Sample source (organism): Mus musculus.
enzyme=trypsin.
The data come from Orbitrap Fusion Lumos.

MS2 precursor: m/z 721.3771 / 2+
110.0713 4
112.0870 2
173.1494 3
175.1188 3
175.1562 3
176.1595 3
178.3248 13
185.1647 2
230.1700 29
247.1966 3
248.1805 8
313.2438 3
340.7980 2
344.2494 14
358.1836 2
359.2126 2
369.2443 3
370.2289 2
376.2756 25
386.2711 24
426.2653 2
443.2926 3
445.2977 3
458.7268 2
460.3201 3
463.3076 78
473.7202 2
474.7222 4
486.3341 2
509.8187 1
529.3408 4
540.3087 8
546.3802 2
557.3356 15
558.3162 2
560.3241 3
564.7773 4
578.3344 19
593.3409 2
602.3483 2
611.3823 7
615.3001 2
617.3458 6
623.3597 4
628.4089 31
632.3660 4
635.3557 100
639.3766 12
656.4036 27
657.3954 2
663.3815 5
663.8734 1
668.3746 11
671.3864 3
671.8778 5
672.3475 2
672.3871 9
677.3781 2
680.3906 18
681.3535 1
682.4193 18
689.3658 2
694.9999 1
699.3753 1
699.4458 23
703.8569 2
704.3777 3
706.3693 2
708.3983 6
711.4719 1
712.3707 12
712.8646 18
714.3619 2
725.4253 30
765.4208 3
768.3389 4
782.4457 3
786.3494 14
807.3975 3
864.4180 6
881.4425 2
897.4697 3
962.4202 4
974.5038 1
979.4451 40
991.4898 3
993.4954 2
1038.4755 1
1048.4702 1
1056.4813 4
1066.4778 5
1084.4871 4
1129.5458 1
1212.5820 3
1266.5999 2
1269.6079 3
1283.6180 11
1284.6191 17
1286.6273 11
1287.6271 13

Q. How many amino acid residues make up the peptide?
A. 9 residues long.

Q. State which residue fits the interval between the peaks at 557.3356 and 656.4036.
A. It works out to 99.0680, which fits valine (V) (residue mass 99.0684).

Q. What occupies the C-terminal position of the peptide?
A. Lysine (K)

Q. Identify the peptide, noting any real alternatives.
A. [+229.1629]-RGNVC[+47.9847]GDSK[+229.1629] (90%)

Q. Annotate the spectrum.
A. Imm-R-NH3 = 112.09 | cleaved tag = 230.17 | y1+ = 376.28 | b1+ = 386.27 | b2-NH3+ = 426.27 | b2+ = 443.29 | y2-H2O+ = 445.30 | y2+ = 463.31 | a3+ = 529.34 | b3-NH3+ = 540.31 | b3+ = 557.34 | y3-H2O+ = 560.32 | y3+ = 578.33 | y4-H2O+ = 617.35 | a4+ = 628.41 | y4+ = 635.36 | b4-NH3+ = 639.38 | b4+ = 656.40 | p-H2O++ = 712.37 | p-NH3++ = 712.86 | y5-H2O+ = 768.34 | y5+ = 786.35 | b5+ = 807.40 | b6+ = 864.42 | b7-NH3+ = 962.42 | b7+ = 979.45 | y8-H2O+ = 1038.48 | b8-H2O+ = 1048.47 | y8+ = 1056.48 | b8+ = 1066.48

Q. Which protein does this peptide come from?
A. Elongation factor 1-alpha 2 (Eef1a2, P62631), residues 322 to 330.